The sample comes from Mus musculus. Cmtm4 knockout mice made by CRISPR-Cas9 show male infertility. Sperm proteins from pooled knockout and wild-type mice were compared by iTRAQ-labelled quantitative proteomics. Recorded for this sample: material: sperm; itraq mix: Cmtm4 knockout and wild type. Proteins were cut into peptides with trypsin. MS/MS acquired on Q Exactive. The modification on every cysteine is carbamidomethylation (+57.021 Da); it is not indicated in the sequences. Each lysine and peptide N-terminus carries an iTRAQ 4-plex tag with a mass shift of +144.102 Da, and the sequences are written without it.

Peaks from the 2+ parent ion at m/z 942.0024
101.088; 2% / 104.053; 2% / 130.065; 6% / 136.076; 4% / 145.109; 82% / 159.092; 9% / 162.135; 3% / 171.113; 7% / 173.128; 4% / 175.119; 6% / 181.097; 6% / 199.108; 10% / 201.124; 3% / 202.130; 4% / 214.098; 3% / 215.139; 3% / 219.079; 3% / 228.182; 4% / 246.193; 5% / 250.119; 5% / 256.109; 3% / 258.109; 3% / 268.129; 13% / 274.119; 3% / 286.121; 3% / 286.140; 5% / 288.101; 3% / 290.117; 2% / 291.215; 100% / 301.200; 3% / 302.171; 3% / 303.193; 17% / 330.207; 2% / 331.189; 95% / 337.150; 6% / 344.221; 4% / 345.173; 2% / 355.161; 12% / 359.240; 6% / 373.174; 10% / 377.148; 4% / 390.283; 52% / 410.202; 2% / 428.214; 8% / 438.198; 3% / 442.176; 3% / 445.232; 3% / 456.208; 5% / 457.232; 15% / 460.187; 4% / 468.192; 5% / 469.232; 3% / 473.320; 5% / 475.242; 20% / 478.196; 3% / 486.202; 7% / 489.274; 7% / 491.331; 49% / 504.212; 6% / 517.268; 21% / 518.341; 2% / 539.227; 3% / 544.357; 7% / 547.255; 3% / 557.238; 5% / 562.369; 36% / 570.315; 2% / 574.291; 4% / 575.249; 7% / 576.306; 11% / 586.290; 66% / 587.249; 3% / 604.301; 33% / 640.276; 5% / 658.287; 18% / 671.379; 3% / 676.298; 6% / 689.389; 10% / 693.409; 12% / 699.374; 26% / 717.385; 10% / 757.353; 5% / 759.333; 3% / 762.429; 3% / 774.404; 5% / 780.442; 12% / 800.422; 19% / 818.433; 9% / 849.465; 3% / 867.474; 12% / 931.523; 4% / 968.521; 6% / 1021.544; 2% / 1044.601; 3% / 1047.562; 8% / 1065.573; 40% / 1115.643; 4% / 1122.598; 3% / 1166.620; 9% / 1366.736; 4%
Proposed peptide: WWSLTPTSSMATVK (confidence 0.99)
Modified residues: only the fixed ones
Precursor mass error: +0.0 ppm
Species: Mus musculus
Residues the ladder does not order: none
Matched peaks:
104.053 immonium M
145.109 whole tag
159.092 immonium W
171.113 int. TP-28
173.128 int. SL-28
181.097 int. TP-18
199.108 int. TP
201.124 int. SL
215.139 int. LT
219.079 int. SM
256.109 int. WS-18
268.129 int. PTS-18
274.119 int. WS
286.140 int. PTS
290.117 int. SMA
291.215 y_1
302.171 int. SLT
303.193 a_1
331.189 b_1
373.174 int. PTSS
377.148 int. SSMA
390.283 y_2
473.320 y_3-18
489.274 a_2
491.331 y_3
504.212 int. PTSSM
517.268 b_2
544.357 y_4-18
562.369 y_4
575.249 int. PTSSMA
576.306 a_3
586.290 b_3-18
604.301 b_3
689.389 a_4
693.409 y_5
699.374 b_4-18
717.385 b_4
762.429 y_6-18
780.442 y_6
800.422 b_5-18
818.433 b_5
849.465 y_7-18
867.474 y_7
968.521 y_8
1047.562 y_9-18
1065.573 y_9
1166.620 y_10
1366.736 y_12